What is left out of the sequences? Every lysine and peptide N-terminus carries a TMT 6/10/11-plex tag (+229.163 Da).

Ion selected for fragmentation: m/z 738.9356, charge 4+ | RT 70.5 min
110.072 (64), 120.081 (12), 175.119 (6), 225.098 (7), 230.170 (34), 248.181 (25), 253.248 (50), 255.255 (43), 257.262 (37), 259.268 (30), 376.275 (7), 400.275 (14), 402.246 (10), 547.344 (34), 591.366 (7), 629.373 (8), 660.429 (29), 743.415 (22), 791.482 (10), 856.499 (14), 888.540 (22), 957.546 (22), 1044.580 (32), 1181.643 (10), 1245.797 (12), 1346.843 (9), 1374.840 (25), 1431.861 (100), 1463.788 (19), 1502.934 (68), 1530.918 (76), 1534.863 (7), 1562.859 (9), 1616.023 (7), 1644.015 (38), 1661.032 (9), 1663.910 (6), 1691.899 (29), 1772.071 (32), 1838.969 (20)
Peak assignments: 175.119 = y1 +R | 402.246 = y4 +GIG | 629.373 = y6 +NL | 743.415 = y7 +N | 856.499 = y8 +I | 957.546 = y9 +T | 1044.580 = y10 +S | 1181.643 = y11 +H | 400.275 = b2 +GL | 547.344 = b3 +F | 660.429 = b4 +I | 888.540 = b6 +ID | 1245.797 = b7 +K | 1374.840 = b8 +E | 1431.861 = b9 +G | 1530.918 = b10 +V | 1644.015 = b11 +I | 1772.071 = b12 +Q | 1346.843 = a8 | 1502.934 = a10 | 1616.023 = a11 | 225.098 = HS internal | 110.072 = imm. H | 120.081 = imm. F | 230.170 = tag ion
Leading candidate: GLFIIDKEGVIQHSTINNLGIGR [near certain]
Modified residues: only the fixed ones | Molecular formula: C127[13C]8H224N34[15N]2O37 | Mass error: +5.8 ppm | Intensity explained: 70% | Backbone bonds with an ion: 17 of 22 | Observed mass: 2951.713 Da | Stretches of unproven order: G1-L2, I5-D6, N18-L19, G20-G22

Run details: Source organism: Lathyrus oleraceus subsp. oleraceus. Sample details: material: seed protein isolate. Enzyme used for proteolysis: trypsin. Note that the instrument was Q Exactive.